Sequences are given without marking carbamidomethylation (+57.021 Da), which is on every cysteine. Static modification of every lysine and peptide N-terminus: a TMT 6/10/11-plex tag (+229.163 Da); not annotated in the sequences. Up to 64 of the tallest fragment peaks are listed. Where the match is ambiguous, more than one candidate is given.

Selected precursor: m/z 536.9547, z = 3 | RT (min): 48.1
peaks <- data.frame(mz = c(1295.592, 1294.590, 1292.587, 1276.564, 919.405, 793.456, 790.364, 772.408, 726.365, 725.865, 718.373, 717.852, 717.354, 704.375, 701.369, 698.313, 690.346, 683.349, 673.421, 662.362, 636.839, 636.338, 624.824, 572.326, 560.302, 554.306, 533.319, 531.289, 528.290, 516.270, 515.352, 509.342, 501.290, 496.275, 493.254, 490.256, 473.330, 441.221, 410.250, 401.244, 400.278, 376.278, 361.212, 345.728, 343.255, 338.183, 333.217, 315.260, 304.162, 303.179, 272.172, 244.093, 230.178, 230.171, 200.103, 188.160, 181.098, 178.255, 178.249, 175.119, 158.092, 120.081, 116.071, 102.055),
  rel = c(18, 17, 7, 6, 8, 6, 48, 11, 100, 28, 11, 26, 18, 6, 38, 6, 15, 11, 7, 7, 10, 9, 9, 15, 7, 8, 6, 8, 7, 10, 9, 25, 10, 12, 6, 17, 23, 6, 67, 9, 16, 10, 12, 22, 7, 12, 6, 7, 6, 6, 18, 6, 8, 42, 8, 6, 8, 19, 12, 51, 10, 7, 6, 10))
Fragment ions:
175.119 y1 +R
345.728 y4++ +SAK
410.250 y5++ +E
496.275 y7++ +GD
560.302 y8++ +Q
624.824 y9++ +E
361.212 b1 +M
490.256 b2 +E
790.364 b5 +QGD
919.405 b6 +E
158.092 y1-NH3
515.352 y2-NH3
673.421 y4-NH3
401.244 y5-H2O++
333.217 a1
102.055 immonium E
230.171 cleaved tag
Candidates:
  MEQGDESAKR: 99%
Precursor error: +4.9 ppm | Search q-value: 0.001 | Protein: RNA polymerase sigma factor SigA (sigA, B8FTY1) | Taxon: Desulfitobacterium hafniense | Neutral mass: 1607.842 Da | Order not fixed by the main ion series: G4-D5, S7-K9

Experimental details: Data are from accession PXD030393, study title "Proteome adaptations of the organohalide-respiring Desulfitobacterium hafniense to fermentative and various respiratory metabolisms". The sample was obtained from Desulfitobacterium hafniense DCB-2. Conditions of this sample: strain: DCB-2; material: cells; extract: OFF-Gel peptide fraction; fraction: 02. For digestion, trypsin was used. Tandem mass spectra were obtained on Orbitrap Fusion Lumos by means of HCD fragmentation.